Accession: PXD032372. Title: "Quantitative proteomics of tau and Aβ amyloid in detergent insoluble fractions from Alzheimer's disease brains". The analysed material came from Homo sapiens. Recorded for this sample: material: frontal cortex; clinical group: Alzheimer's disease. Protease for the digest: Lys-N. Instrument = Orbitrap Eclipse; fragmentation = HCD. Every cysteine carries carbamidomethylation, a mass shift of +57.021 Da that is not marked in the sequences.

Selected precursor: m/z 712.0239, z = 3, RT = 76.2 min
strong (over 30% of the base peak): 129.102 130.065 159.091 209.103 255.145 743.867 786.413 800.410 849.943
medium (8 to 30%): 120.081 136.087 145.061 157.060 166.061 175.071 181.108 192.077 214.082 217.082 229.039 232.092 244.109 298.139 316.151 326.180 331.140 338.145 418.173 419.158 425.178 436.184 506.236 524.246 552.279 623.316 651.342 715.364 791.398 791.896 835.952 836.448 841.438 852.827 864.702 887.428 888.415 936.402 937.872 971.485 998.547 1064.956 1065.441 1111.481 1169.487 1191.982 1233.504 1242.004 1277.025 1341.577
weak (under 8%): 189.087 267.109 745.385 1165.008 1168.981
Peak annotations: W immonium 159.091, b14(2+) 800.410, b13(2+) 743.867, b15(2+) 849.943, y3-18 232.092, b12(2+) 715.364, y2-18 175.071, y4 436.184, b14-17(2+) 791.896, int WGS 331.140, b15-17(2+) 841.438, b17(2+) 971.485, b14-18(2+) 791.398, y4-18 418.173
Possible identities:
- KLEECVRSIQADGLVWGSS: 90%
Modified residues: only the fixed ones | Precursor error: -1.2 ppm | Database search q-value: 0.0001 | Taxon: Homo sapiens | Neutral mass: 2133.050 Da | Residues the ladder does not order: K1-D12, W16-G17